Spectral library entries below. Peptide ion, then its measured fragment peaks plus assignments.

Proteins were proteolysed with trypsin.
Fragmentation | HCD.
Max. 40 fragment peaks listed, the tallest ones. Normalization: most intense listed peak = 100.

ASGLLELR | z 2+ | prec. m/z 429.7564
110.07 20
113.07 15
130.09 5
131.08 42 a2
141.07 13 b2-18
143.08 6
143.12 49 internal GL-28
153.07 5
156.08 11
158.09 9 y1-17
159.08 23 b2
171.11 12 internal GL
173.13 33
175.12 31 y1
198.09 36 b3-18
199.18 6
201.12 13
216.10 7 b3
243.13 8 internal LE
243.17 6
243.67 7
258.15 7 internal SGL
271.18 11 y2-17
288.20 52 y2
301.19 10
417.25 39 y3
484.33 6
485.33 14
486.33 14
530.33 100 y4
586.37 5
587.38 10
588.38 11
643.41 20 y5
686.45 8
687.45 12
700.44 97 y6
769.46 6 y7-18
787.47 35 y7
797.45 6
ID confidence: secure, 99%

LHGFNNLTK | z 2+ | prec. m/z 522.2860
110.07 82 H immonium
129.10 36 y1-18
130.09 24 y1-17
147.11 35 y1
166.06 53
171.11 6
178.13 16
195.09 11 internal HG
223.16 38 a2
227.28 14
229.09 7 internal NN
230.15 9 y2-18
234.12 44
248.16 35 y2
251.15 93 b2
308.17 10 b3
361.24 7 y3
392.69 6
433.18 16 internal GFNN
456.74 11 y8-18^2+
465.74 100 y8^2+
475.29 7 y4
501.25 6
504.77 15
512.21 7
518.27 8
529.24 6
546.27 9
570.24 20
589.33 7 y5
630.29 8
648.29 9
655.33 9 a6
666.30 7 b6-17
683.33 40 b6
736.40 13 y6
775.41 8 y7-18
776.40 7 y7-17
793.42 88 y7
796.41 6 b7
ID confidence: secure, 99%

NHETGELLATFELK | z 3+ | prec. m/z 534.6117
102.06 13 E immonium
110.07 14 H immonium
120.08 25 F immonium
129.10 16 y1-18
136.08 16
147.11 18 y1
157.13 13 internal LA-28
175.12 13
185.13 16 internal LA
221.13 17 internal TF-28
227.27 25
249.12 13 internal TF
251.10 73
254.15 18
255.15 19
260.20 26 y2
277.12 19 internal FE
279.10 42
297.19 12
302.15 11
378.17 15 internal TFE
381.15 26 b3
389.24 11 y3
392.18 12
449.21 15 internal ATFE
506.27 36
536.31 22 y4
539.22 14 b5
605.34 42
637.36 35 y5
668.26 100 b6
672.41 23
676.38 70
690.38 17 y6-18
708.39 76 y6
743.44 18
753.35 12 a7
781.35 78 b7
789.46 34
821.48 16 y7
ID confidence: secure, 99%